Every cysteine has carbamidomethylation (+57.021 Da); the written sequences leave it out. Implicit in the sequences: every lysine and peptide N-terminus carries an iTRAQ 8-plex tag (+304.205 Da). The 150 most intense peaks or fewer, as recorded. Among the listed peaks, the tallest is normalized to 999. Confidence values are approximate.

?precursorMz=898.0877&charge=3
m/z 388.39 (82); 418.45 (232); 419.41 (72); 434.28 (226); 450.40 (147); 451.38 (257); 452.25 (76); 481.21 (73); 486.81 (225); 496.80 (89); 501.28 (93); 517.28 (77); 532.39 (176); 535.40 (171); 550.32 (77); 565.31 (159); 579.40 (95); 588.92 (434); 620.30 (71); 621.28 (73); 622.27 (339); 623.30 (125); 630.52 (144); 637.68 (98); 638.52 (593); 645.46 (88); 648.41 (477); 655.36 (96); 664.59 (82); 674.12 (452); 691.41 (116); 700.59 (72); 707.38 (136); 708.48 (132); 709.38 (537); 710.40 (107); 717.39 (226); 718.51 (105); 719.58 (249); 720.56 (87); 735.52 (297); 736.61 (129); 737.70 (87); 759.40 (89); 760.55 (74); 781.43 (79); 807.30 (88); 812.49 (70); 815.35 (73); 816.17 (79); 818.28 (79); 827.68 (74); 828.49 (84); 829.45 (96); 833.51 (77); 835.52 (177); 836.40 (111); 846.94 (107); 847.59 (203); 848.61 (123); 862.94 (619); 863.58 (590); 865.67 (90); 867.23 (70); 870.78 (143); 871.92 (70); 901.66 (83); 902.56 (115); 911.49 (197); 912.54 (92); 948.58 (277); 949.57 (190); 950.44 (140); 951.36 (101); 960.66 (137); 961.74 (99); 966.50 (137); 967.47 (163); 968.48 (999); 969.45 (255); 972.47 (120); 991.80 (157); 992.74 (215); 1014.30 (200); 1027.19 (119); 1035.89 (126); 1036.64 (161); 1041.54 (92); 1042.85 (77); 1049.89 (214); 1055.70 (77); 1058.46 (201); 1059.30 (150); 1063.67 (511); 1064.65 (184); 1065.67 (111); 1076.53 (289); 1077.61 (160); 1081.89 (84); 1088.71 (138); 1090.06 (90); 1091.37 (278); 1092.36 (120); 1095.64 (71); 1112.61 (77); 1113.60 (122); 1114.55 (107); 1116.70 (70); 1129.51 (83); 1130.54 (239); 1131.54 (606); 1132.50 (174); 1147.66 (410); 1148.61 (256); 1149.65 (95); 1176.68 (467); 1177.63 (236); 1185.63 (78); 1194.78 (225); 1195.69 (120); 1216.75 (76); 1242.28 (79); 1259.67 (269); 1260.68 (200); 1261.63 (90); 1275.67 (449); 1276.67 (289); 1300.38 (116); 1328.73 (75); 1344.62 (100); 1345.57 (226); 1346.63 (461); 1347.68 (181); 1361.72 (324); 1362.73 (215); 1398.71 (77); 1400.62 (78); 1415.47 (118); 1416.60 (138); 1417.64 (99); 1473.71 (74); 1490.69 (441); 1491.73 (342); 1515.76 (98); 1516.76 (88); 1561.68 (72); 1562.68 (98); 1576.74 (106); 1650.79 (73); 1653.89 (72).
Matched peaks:
  418.45 b1
  419.41 b1 M+1
  434.28 y3-NH3
  451.38 y3
  452.25 y3 M+1
  565.31 y4
  588.92 b8++
  622.27 y5
  623.30 y5 M+1
  630.52 y10++ or b3-H2O
  638.52 b9++
  648.41 b3
  674.12 b10++ or y11++
  709.38 y6
  710.40 y6 M+1
  717.39 b11++ or b4-H2O
  735.52 b4
  736.61 b4 M+1
  781.43 b12++
  862.94 b13++
  911.49 y7
  912.54 y7 M+1
  968.48 y8
  969.45 y8 M+1
  992.74 b15++ or b6
  1055.70 b17-H2O++
  1063.67 b7
  1112.61 b18-H2O++
  1131.54 y9
  1132.50 y9 M+1
  1176.68 b8
  1177.63 b8 M+1
  1259.67 y10 or b20++
  1275.67 b9
  1276.67 b9 M+1
  1346.63 y11
  1347.68 y11 M+1
  1400.62 y12-NH3
Best hit: LTESPCALVASQYGW(ox)SGNM(ox)ER
Probability correct: 75%
Runners-up: -

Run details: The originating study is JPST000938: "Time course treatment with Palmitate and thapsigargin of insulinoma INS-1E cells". Material from Rattus rattus was analysed. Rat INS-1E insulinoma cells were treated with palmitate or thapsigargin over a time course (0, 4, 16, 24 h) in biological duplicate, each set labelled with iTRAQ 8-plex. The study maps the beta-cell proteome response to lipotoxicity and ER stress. Recorded for this sample: material: INS-1E insulinoma cells; strain: INS-1E. Digestion was done with trypsin. Mass spectrometer LTQ Orbitrap Velos, fragmentation CID. Fragment tolerance: 0.5 m/z.